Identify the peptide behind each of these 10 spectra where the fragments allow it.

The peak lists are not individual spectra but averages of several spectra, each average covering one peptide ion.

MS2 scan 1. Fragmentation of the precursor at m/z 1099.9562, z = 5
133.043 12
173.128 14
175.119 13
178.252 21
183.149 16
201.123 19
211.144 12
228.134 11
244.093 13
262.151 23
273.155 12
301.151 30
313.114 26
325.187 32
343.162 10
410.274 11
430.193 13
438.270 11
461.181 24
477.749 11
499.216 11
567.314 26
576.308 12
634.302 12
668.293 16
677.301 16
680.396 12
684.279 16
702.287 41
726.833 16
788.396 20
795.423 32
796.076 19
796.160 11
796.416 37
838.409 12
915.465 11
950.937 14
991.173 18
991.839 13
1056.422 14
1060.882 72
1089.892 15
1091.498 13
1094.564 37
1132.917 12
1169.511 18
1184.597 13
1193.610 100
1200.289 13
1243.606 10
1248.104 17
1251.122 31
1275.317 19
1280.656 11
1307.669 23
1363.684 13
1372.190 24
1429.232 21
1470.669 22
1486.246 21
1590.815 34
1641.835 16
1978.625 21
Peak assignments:
mz,ion
1372.190,y24^2+
1486.246,y26^2+
991.173,y26^3+
1363.684,y24-17^2+
567.314,b5-64
1091.498,b19-17^2+
Suggested sequence: QEM(ox)ILETNITEDVSAHKENIRGLDKINEM(ox)LSTNLPVSLAPEKEDNEKK [uncertain]

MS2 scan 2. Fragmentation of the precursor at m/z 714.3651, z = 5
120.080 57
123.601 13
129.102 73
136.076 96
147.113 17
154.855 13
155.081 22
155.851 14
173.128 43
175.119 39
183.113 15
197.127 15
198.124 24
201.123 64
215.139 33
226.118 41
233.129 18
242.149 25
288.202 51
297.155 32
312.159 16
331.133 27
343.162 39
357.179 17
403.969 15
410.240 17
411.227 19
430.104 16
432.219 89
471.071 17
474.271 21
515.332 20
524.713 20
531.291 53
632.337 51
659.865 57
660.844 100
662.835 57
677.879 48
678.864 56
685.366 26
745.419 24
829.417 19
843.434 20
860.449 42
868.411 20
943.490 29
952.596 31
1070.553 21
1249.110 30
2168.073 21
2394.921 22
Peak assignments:
mz,ion
147.113,y1
432.219,y4
531.291,y5
632.337,y6
745.419,y7
860.449,y8
155.081,b2
226.118,b3
297.155,b4
410.240,b5
943.490,b9
129.102,y1-18
198.124,a3
357.179,internal DQI
136.076,immonium Y
Suggested sequence: GPAAIQKNYSPYYNTIDDLKDQIVDLTVGNNK [probable]
Explained intensity: 36%

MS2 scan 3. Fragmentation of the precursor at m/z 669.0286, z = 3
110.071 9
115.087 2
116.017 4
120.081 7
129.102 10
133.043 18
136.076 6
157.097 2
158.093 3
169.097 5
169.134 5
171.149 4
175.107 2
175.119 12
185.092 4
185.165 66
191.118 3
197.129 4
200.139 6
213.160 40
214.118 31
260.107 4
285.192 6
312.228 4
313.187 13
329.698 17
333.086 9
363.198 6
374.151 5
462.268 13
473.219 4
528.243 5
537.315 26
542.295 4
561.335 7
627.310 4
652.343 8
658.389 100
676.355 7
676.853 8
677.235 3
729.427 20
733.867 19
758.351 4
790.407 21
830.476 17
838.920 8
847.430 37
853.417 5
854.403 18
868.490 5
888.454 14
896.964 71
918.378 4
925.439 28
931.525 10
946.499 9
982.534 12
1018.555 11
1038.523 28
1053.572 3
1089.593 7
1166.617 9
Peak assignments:
mz,ion
537.315,y4
652.343,y5
854.403,y7
925.439,y8
1038.523,y9
1166.617,y10
676.355,y12^2+
733.867,y13^2+
790.407,y14^2+
847.430,y15^2+
896.964,y16^2+
946.499,y17^2+
213.160,b2
312.228,b3
129.102,y1-18
838.920,y15-17^2+
888.454,y16-17^2+
185.165,a2
200.139,internal AK
214.118,internal VN
313.187,internal VVN
120.081,immonium F
676.853,y12^2+ 13C
Suggested sequence: LVVNIDNAKLASDDFRSK [secure]
Explained intensity: 57%

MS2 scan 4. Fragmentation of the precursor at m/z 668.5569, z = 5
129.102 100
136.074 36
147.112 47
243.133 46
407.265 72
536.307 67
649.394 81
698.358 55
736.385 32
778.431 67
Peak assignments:
mz,ion
147.112,y1
407.265,y3
536.307,y4
649.394,y5
778.431,y6
698.358,b18^3+
129.102,y1-18
243.133,internal EL
136.074,immonium Y
Suggested sequence: KDVDNAYM(ox)IKVELQSKVDLLNQEIEFLK [uncertain]

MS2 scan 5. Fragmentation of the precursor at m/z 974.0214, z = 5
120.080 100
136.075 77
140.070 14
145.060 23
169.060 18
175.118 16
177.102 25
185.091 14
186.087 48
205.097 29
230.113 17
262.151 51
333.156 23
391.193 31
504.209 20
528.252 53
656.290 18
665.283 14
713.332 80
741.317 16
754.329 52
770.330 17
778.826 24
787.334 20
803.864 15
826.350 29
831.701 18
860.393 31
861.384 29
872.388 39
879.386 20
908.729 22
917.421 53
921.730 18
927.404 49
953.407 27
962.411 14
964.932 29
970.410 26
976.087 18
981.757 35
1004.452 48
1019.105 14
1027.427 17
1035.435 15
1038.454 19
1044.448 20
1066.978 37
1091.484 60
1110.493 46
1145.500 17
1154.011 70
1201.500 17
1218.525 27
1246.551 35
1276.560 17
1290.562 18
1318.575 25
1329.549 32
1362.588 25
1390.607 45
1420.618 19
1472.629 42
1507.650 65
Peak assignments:
mz,ion
175.118,y1
262.151,y2
391.193,y3
528.252,y4
713.332,y6
860.393,y7
917.421,y8
1004.452,y9
1091.484,y10
1276.560,y12
1420.618,y14
1507.650,y15
754.329,y15^2+
803.864,y16^2+
872.388,y17^2+
964.932,y19^2+
1066.978,y21^2+
1110.493,y22^2+
1154.011,y23^2+
1246.551,y25^2+
1318.575,y27^2+
879.386,y27^3+
1390.607,y29^2+
927.404,y29^3+
981.757,y30^3+
230.113,b2
1044.448,b11
962.411,b20^2+
1145.500,y23-17^2+
504.209,b5-17
826.350,b8-17
1027.427,b11-17
1329.549,b14-17
787.334,b17-18^2+
953.407,b20-18^2+
1035.435,b21-17^2+
970.410,parent-18^5+
145.060,internal SG
177.102,internal GF-28
186.087,internal GQ
205.097,internal GF
333.156,internal FGQ
120.080,immonium F
136.075,immonium Y
861.384,y7 13C
Suggested sequence: QTSGFGQHGSGSSQSTGFGQYGSGSGQSSGFGQHVSGSGQSSGFGQHESR [secure]
Explained intensity: 81%

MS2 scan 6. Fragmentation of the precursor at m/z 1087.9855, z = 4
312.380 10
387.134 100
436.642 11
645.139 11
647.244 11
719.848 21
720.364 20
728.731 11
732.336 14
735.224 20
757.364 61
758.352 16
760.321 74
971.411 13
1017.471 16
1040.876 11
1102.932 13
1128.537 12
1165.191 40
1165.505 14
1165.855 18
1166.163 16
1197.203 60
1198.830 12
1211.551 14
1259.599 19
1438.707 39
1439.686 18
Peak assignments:
mz,ion
757.364,y6
1017.471,y8
1438.707,y12
719.848,y12^2+
1259.599,y21^2+
1197.203,y30^3+
387.134,b3
647.244,b5
760.321,b6
1211.551,b10
1128.537,y9-17
732.336,a6
Suggested sequence: C(cam)PEPYLPPPC(cam)PPEHC(cam)PPPPC(cam)QDKC(cam)PPVQPYPPC(cam)QQK [uncertain]

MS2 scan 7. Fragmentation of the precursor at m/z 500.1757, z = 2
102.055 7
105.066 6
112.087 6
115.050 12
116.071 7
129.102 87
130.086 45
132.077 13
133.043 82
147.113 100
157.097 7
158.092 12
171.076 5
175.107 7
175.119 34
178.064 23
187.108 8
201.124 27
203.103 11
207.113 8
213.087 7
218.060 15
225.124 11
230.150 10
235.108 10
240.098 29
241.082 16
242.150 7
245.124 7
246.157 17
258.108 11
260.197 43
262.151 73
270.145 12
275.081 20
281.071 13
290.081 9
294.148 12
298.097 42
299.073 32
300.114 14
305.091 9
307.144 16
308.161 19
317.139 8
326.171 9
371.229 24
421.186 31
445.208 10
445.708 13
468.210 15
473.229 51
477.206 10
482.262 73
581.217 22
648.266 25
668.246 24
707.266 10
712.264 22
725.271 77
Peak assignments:
mz,ion
147.113,y1
307.144,y2
421.186,y4
581.217,y5
668.246,y6
725.271,y7
115.050,b2
275.081,b3
129.102,y1-18
130.086,y1-17
707.266,y7-18
305.091,internal C(cam)GS
133.043,immonium C(cam)
Suggested sequence: GGC(cam)GSC(cam)GGC(cam)K [secure]
Explained intensity: 39%

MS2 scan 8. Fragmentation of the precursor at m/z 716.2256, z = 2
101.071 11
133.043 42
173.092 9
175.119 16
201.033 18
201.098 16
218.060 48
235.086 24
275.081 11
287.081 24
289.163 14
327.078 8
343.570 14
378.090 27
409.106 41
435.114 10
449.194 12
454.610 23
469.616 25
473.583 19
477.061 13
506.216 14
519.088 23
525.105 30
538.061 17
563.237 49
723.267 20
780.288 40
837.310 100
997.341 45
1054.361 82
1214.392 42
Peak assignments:
mz,ion
175.119,y1
289.163,y3
449.194,y4
506.216,y5
563.237,y6
723.267,y7
780.288,y8
837.310,y9
997.341,y10
1054.361,y11
1214.392,y12
218.060,b2
378.090,b3
435.114,b4
275.081,internal GC(cam)G
133.043,immonium C(cam)
Suggested sequence: GC(cam)C(cam)GC(cam)GGC(cam)GGC(cam)GGR [secure]
Explained intensity: 65%

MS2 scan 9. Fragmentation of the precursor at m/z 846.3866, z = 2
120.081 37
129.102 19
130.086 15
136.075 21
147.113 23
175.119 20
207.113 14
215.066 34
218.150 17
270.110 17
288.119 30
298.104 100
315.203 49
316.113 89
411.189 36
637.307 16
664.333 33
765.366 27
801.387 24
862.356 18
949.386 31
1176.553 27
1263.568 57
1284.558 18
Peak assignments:
mz,ion
147.113,y1
218.150,y2
315.203,y3
664.333,y6
801.387,y7
1176.553,y11
1263.568,y12
129.102,y1-18
130.086,y1-17
411.189,b4-18
120.081,immonium F
136.075,immonium Y
Suggested sequence: (ac)-GETVSGGNFHGEYPAK [probable]
Explained intensity: 46%

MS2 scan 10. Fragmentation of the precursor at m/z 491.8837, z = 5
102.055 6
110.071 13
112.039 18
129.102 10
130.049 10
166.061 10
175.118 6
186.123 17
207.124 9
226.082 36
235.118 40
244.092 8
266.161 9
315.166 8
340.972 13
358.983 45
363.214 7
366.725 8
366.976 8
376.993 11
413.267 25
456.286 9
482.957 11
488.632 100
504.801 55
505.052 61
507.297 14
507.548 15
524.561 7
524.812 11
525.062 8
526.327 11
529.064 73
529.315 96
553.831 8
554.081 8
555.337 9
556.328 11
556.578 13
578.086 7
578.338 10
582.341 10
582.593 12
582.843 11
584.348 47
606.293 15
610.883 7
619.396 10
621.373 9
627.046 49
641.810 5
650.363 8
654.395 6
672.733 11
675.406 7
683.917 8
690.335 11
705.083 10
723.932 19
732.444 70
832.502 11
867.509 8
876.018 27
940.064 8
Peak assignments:
mz,ion
175.118,y1
619.396,y11^2+
413.267,y11^3+
683.917,y12^2+
732.444,y13^2+
488.632,y13^3+
526.327,y14^3+
832.502,y15^2+
555.337,y15^3+
876.018,y16^2+
584.348,y16^3+
940.064,y17^2+
627.046,y17^3+
672.733,y18^3+
705.083,y19^3+
130.049,b1
244.092,b2
610.883,y11-17^2+
675.406,y12-17^2+
723.932,y13-17^2+
867.509,y16-17^2+
226.082,b2-18
102.055,a1
315.166,a3
207.124,internal PH-28
235.118,internal PH
266.161,internal HK
363.214,internal PHK
650.363,internal PHKSSL
110.071,immonium H
Suggested sequence: (ac)-SNVPHKSSLPEGIRPGTVLRIR [secure]
Explained intensity: 48%

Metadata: The sample analysed here came from Homo sapiens. The peptide ions were fragmented by HCD.